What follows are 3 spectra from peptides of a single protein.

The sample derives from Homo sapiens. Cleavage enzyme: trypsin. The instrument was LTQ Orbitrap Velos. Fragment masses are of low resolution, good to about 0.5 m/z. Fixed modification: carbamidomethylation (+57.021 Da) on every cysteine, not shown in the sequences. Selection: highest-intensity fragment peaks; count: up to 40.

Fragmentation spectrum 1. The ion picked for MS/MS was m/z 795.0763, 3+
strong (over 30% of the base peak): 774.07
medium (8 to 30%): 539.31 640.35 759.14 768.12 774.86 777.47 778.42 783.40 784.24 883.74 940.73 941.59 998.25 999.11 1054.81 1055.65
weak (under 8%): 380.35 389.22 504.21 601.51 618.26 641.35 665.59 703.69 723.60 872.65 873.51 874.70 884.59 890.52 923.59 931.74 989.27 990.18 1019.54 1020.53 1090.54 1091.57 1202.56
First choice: M(+15.99)QLDNPSK(+8.01)VQQAELHTGSLPR(+10.01)
Chance of being right: 0.99
Peaks accounted for: 389.22 -> b3, 504.21 -> b4, 539.31 -> y5, 618.26 -> b5, 640.35 -> y6, 641.35 -> y6 13C, 723.60 -> y13 2+, 777.47 -> y7, 778.42 -> y7 13C, 883.74 -> y16 2+, 890.52 -> y8, 940.73 -> y17 2+, 998.25 -> y18 2+, 1054.81 -> y19 2+, 1090.54 -> y10

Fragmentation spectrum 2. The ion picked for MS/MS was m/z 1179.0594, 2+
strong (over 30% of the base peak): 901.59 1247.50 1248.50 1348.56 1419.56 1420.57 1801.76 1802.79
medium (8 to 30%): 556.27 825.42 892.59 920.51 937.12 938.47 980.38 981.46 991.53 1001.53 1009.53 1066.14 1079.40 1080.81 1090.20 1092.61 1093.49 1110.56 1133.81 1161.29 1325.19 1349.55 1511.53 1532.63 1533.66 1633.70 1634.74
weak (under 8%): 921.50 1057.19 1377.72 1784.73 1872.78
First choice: IIEEAPATIATPAVFEHMEQC
Chance of being right: 0.99
Peaks accounted for: 556.27 -> b5, 825.42 -> b8, 892.59 -> y16-H2O 2+, 901.59 -> y16 2+, 920.51 -> b9-H2O, 937.12 -> y17 2+, 938.47 -> b9, 980.38 -> y7, 981.46 -> y7 13C, 991.53 -> b10-H2O, 1001.53 -> y18 2+, 1009.53 -> b10, 1057.19 -> y19-H2O 2+, 1066.14 -> y19 2+, 1079.40 -> y8, 1090.20 -> b20 2+, 1092.61 -> b11-H2O, 1093.49 -> b11-H2O 13C, 1110.56 -> b11, 1247.50 -> y10, 1248.50 -> y10 13C, 1348.56 -> y11, 1349.55 -> y11 13C, 1377.72 -> b14, 1419.56 -> y12, 1420.57 -> y12 13C, 1532.63 -> y13, 1533.66 -> y13 13C, 1633.70 -> y14, 1634.74 -> y14 13C, 1784.73 -> y16-NH3, 1801.76 -> y16, 1802.79 -> y16 13C, 1872.78 -> y17

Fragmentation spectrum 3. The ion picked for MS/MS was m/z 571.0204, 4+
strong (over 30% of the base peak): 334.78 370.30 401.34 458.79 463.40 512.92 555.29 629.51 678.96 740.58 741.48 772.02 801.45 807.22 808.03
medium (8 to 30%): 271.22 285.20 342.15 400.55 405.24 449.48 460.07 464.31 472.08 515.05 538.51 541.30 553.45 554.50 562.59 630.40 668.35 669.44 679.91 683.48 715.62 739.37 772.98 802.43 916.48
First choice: HM(+15.99)FHVAWVDPEDPYK(+8.01)GYR(+10.01)
Chance of being right: 0.95
Peaks accounted for: 271.22 -> y4 2+, 285.20 -> b2 or b4 2+, 334.78 -> b5 2+, 370.30 -> b6 2+, 401.34 -> y6 2+, 405.24 -> y3, 458.79 -> y7 2+, 463.40 -> b7 2+, 512.92 -> b8 2+, 515.05 -> y12 3+, 541.30 -> y4, 629.51 -> y10 2+, 668.35 -> b5, 678.96 -> y11 2+, 683.48 -> b11 2+, 715.62 -> y17 3+, 739.37 -> b6, 772.02 -> y12 2+, 801.45 -> y6, 802.43 -> y6 13C, 807.22 -> y13 2+, 916.48 -> y7

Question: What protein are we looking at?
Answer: Acetyl-CoA carboxylase 1 (ACACA, Q13085).